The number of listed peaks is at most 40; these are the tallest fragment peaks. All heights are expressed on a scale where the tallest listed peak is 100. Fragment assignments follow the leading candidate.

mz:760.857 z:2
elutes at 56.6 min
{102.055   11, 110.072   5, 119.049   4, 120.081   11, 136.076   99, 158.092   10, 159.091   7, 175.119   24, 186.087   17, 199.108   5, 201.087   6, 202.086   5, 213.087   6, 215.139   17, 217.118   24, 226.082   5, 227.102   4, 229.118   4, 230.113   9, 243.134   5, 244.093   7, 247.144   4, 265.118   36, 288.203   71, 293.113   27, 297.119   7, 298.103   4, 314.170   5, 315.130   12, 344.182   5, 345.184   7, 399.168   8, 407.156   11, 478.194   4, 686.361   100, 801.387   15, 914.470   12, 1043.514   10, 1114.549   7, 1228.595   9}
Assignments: 175.12 = y1 +R | 288.20 = y2 +I | 686.36 = y5 +PWD | 801.39 = y6 +D | 914.47 = y7 +I | 1043.51 = y8 +E | 1114.55 = y9 +A | 1228.60 = y10 +N | 293.11 = b2 +YE | 407.16 = b3 +N | 478.19 = b4 +A | 158.09 = y1-NH3 | 265.12 = a2 | 186.09 = NA internal | 201.09 = AE internal | 213.09 = DP internal | 215.14 = EI-CO internal | 226.08 = EN-H2O internal | 229.12 = ID internal | 243.13 = EI internal | 244.09 = EN internal | 297.12 = ENA-H2O internal | 314.17 = AEI internal | 315.13 = ENA internal | 399.17 = DPW internal | 102.06 = immonium E | 136.08 = immonium Y | 159.09 = immonium W
Top candidate: YENAEIDPWDIR
Match confidence: confident, 99%
Mods: none; Calculated mass: 1519.6943 Da; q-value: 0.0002; Protein match: Transcriptional regulator, XRE family (Synpcc7942_0077, Q31S60); Species: Synechococcus elongatus; Residues the ladder does not order: Y1-E2, P8-D10

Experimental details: The sample originates from Synechococcus elongatus PCC 7942 = FACHB-805. The sample was digested using trypsin. The data come from Q Exactive.